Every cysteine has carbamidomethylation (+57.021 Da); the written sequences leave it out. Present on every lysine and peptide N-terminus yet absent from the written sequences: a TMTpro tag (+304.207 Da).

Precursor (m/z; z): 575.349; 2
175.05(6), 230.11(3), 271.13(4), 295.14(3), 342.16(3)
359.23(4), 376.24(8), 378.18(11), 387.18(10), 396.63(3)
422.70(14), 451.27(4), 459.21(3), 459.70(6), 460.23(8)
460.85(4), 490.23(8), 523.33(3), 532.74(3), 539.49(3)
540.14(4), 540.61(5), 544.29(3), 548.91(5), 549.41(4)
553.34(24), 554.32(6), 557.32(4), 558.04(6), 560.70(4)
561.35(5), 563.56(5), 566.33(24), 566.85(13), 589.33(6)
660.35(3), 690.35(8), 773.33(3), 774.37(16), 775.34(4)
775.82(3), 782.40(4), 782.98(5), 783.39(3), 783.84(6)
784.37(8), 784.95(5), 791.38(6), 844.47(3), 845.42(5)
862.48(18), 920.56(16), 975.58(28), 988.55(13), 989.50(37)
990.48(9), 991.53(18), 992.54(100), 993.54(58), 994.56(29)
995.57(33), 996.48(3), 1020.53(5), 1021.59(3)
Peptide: ANVTTALR
Confidence: 0.99
Calculated monoisotopic mass: 1148.6838 Da; Explained intensity: 25%; Order not shown by the fragments: none
Peaks accounted for: b7 (975.58), prec-18(2+) (566.33), b6 (862.48), y7 (774.37), b4 (690.35), b1 (376.24), y4 (460.23), b2 (490.23), b3 (589.33), y1 (175.05), b5 (791.38), b6-17 (845.42), y3 (359.23), y7 13C (775.34), y2-17 (271.13), y6 (660.35), y3-17 (342.16), y5-17 (544.29), b6-18 (844.47), b5-18 (773.33)

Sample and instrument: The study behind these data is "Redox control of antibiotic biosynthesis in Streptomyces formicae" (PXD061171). The material is from Streptomyces formicae. Recorded for this sample: material: whole-cell biomass; medium: SFM agar; time: 5 days growth. Digestion: trypsin. The fragmentation method was CID, and the measurements were made on Orbitrap Eclipse. Expect fragment mass errors of up to 0.5 m/z.